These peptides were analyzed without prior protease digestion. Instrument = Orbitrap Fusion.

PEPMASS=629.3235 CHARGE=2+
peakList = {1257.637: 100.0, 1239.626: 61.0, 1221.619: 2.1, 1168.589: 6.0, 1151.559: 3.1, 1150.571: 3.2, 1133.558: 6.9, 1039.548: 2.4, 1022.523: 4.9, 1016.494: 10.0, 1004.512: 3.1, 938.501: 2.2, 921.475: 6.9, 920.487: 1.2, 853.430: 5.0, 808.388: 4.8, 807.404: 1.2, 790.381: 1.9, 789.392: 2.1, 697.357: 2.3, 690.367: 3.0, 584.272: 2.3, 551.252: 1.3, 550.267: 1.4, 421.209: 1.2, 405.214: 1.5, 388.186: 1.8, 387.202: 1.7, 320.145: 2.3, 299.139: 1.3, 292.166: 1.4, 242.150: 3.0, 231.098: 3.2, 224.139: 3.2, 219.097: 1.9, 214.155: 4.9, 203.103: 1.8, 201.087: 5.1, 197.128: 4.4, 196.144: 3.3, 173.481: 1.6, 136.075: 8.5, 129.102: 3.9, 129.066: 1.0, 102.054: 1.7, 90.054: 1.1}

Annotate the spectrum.
1257.637	prec
1016.494	y8
136.075	immonium Y
921.475	b7-NH3
1168.589	b9
201.087	y2-H2O
853.430	y7
1022.523	b8-NH3
214.155	a2
808.388	b6-NH3
1150.571	b9-H2O
224.139	b2-H2O
1151.559	b9-NH3
690.367	y6
242.150	b2
1039.548	b8
320.145	y3
584.272	internal-YYKE
938.501	b7
219.097	y2
388.186	b3-NH3
102.054	immonium E
387.202	b3-H2O
405.214	b3
550.267	b4-H2O
551.252	b4-NH3
920.487	b7-H2O
421.209	internal-YKE
807.404	b6-H2O
90.054	y1

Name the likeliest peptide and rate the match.
QLYYKEITEA
Assignment confidence: 0.99
Other possibilities: -

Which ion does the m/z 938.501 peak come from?
The peak at m/z 938.501 is b7: the first 7 residues (QLYYKEI), charge 1+.

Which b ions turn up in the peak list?
b2, b3, b7, b8 and b9.

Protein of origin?
Transcription initiation factor TFIID subunit 6 (TAF6, P49848), residues 221 to 230.